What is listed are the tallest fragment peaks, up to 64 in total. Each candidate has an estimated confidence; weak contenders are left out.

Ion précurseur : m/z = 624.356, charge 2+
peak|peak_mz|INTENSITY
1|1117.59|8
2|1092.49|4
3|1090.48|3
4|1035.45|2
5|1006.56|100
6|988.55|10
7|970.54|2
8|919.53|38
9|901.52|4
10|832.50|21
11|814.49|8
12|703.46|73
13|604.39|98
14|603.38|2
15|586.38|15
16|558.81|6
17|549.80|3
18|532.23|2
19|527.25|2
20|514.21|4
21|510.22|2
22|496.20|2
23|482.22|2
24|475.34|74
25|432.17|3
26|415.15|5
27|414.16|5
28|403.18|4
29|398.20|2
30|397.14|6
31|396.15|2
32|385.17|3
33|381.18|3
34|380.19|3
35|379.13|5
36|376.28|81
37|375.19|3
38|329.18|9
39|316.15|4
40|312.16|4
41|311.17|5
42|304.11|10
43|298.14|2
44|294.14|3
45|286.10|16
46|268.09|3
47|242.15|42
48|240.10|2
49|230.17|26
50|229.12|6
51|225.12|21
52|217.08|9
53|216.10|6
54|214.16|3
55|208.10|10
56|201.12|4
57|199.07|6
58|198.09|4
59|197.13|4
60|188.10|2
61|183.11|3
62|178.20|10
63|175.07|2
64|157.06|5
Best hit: LQSSEVEVK[+229.1629], 99%
PTMs: a TMT 6/10/11-plex tag on K9; Chemical formula: C51[13C]4H95N12[15N]O19; Calculated mass: 1246.6972 Da; Bond coverage: 7 of 8
Assignments: [(376.28, "y1"), (475.34, "y2"), (604.39, "y3"), (703.46, "y4"), (832.50, "y5"), (919.53, "y6"), (1006.56, "y7"), (242.15, "b2"), (329.18, "b3"), (586.38, "y3-H2O"), (814.49, "y5-H2O"), (901.52, "y6-H2O"), (988.55, "y7-H2O"), (1117.59, "y8-NH3"), (558.81, "y8-H2O^2"), (225.12, "b2-NH3"), (311.17, "b3-H2O"), (312.16, "b3-NH3"), (398.20, "b4-H2O"), (527.25, "b5-H2O"), (214.16, "a2"), (157.06, "SS-H2O internal"), (175.07, "SS internal"), (188.10, "QS-CO internal"), (198.09, "QS-H2O internal"), (199.07, "SE-H2O internal"), (201.12, "EV-CO internal"), (216.10, "QS internal"), (217.08, "SE internal"), (229.12, "EV internal"), (286.10, "SSE-H2O internal"), (298.14, "SEV-H2O internal"), (304.11, "SSE internal"), (316.15, "SEV internal"), (403.18, "SSEV internal"), (432.17, "QSSE internal"), (230.17, "cleaved tag")]

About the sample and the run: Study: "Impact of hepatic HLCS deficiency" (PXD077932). Source organism: Mus musculus. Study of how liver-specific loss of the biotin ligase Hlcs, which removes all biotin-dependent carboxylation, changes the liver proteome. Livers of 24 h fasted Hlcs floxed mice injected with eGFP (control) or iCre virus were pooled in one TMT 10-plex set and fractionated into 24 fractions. Recorded for this sample: run type: fraction series; material: liver; genotype: Hlcs floxed; time: 24 h fasted; tmt mix: eGFP-injected control and iCre-injected Hlcs liver knockout; fraction: 5. The protease here was trypsin. Mass spectrometer Orbitrap Fusion Lumos, fragmentation HCD.